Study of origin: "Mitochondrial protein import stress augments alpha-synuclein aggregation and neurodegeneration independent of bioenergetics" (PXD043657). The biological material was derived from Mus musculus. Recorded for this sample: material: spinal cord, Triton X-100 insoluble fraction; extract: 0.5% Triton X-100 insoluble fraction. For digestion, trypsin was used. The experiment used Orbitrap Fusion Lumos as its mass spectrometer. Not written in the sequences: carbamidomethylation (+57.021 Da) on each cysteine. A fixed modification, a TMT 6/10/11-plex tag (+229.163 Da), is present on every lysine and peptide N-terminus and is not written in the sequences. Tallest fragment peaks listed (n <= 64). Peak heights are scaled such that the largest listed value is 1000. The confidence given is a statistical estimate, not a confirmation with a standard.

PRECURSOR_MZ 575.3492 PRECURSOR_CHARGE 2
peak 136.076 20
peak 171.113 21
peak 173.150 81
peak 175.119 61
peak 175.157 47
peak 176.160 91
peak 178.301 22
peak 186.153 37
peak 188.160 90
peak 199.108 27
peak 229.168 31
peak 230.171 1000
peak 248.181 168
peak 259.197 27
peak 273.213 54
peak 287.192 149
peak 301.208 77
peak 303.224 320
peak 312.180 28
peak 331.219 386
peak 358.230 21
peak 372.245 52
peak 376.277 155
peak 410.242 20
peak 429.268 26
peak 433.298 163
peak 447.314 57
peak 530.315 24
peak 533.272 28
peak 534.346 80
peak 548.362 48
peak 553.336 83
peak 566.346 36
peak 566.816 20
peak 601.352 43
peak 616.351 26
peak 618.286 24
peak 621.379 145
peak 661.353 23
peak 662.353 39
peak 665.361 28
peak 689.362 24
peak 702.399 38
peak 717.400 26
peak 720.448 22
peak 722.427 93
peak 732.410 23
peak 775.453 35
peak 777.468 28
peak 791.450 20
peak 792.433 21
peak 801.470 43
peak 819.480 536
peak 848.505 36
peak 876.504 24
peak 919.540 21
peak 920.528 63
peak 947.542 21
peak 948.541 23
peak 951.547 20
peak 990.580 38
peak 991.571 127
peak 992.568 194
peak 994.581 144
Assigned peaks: 376.277 [y1] | 433.298 [y2] | 534.346 [y3] | 621.379 [y4] | 722.427 [y5] | 819.480 [y6] | 410.242 [y6^2+] | 331.219 [b1] | 616.351 [b4] | 717.400 [b5] | 801.470 [y6-H2O] | 303.224 [a1] | 566.346 [p-H2O^2+] | 230.171 [intact tag]
Call: TPTSTGK
Conf.: near certain
Modified residues: only the fixed ones
Calculated monoisotopic mass: 1148.6807 Da
Error: +2.7 ppm
Backbone bonds with an ion: 6 of 6
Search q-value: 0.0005
Species: Mus musculus
Further peaks fit a co-eluting peptide: AAGTATAK, charge 2, m/z 574.86; its peaks: 372.245 [b2] | 429.268 [b3] | 447.314 [y2] | 530.315 [b4] | 548.362 [y3] | 601.352 [b5] | 702.399 [b6] | 720.448 [y5] | 777.468 [y6] | 848.505 [y7]